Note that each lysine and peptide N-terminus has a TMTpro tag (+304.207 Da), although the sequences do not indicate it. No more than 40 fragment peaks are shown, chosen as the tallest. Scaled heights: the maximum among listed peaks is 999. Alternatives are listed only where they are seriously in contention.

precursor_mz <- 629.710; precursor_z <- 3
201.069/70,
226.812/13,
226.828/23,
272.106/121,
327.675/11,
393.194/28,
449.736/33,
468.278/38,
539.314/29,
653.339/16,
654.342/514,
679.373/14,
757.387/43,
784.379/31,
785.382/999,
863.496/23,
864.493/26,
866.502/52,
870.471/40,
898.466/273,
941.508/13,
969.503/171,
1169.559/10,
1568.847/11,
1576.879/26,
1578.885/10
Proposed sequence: ALGANLVLTEGAK with a sodium ion in place of a proton (+21.982 Da); the site is not settled
ID confidence: 40%
What each peak is: none made

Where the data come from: Proteins were subjected to digestion with trypsin. Measurements were performed with Orbitrap Fusion Lumos as the instrument.